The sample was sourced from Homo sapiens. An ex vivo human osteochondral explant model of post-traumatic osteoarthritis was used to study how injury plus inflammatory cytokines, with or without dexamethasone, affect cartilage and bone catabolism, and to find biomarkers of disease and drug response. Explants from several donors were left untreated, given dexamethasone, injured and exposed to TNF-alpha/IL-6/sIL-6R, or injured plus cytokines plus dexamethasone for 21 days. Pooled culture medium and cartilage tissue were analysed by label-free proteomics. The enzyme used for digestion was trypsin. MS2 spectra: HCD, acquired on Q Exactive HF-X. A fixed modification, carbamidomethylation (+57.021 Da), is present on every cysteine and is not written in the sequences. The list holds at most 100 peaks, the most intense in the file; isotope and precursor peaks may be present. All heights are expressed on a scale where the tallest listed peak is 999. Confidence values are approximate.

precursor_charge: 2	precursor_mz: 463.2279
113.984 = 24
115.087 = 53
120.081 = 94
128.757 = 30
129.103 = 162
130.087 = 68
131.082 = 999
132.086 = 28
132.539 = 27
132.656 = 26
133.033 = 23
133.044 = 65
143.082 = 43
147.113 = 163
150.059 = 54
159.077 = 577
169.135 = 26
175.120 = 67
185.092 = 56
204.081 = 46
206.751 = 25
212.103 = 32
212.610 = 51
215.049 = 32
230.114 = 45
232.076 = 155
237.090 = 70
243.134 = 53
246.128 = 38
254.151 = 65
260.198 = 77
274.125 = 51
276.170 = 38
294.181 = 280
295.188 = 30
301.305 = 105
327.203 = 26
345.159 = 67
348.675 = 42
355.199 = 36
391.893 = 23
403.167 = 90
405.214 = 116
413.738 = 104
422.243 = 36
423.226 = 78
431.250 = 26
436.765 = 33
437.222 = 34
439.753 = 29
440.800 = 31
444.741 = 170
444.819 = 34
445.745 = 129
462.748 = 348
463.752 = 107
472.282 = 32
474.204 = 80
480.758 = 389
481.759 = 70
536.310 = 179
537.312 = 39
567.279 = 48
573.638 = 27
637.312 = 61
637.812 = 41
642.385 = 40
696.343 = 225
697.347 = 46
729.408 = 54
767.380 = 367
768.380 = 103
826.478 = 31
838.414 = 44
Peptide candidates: {"SAACLEFK": "confident, 99%"}
Calculated monoisotopic mass: 924.4375 Da; Error: +4.0 ppm; Share of listed intensity explained: 62%; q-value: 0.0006; Precursor neutral mass: 924.441 Da; Specificity: one end was not made by the enzyme
Fragment ions: 147.113 y1 +K | 294.181 y2 +F | 423.226 y3 +E | 536.310 y4 +L | 696.343 y5 +C | 348.675 y5++ | 767.380 y6 +A | 838.414 y7 +A | 159.077 b2 +SA | 230.114 b3 +A | 129.103 y1-H2O | 130.087 y1-NH3 | 276.170 y2-H2O | 405.214 y3-H2O | 212.103 b3-H2O | 131.082 a2 | 115.087 internal-AA-CO | 143.082 internal-AA | 204.081 internal-AC-CO | 232.076 internal-AC | 243.134 internal-LE | 246.128 internal-CL-CO | 274.125 internal-CL | 345.159 internal-ACL | 403.167 internal-CLE | 474.204 internal-ACLE | 120.081 imm(F) | 133.044 imm(C(cam)) | 132.086 a2 M+1 | 295.188 y2 M+1 | 537.312 y4 M+1 | 697.347 y5 M+1 | 768.380 y6 M+1